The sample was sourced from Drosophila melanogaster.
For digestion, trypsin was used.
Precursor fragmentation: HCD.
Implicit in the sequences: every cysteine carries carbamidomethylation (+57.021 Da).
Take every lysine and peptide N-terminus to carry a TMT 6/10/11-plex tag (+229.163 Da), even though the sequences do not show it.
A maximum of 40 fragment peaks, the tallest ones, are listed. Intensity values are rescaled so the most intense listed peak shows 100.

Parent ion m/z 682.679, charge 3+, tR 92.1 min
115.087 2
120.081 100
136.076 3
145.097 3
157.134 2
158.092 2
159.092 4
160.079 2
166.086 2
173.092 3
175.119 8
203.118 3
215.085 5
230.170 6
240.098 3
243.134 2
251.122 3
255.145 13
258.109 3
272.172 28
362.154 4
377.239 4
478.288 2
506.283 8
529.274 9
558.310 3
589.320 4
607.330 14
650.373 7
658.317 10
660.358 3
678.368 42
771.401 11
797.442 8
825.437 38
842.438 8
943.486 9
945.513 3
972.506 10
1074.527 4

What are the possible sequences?
FETAFFMTALEQEPR, 0.99

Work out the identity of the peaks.
imm. F: 120.08
b4: 678.37
b5: 825.44
y2: 272.17
b3: 607.33
y2-NH3: 255.15
y6: 771.40
b6: 972.51
y5: 658.32
y8: 943.49
y4: 529.27
y7: 842.44
y1: 175.12
b2: 506.28
a5: 797.44
a4: 650.37
intact tag: 230.17
y9: 1074.53
b3-H2O: 589.32
b1: 377.24
TA-CO internal: 145.10
EQ internal: 258.11
b4-H2O: 660.36
EQ-H2O internal: 240.10
TA internal: 173.09
LE internal: 243.13
y1-NH3: 158.09
a2: 478.29

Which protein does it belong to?
GH04973p (Dmel\CG10194, Q9VIV6), residues 191 to 205.

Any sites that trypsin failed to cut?
No, none.

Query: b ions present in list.
b1, b2, b3, b4, b5 and b6.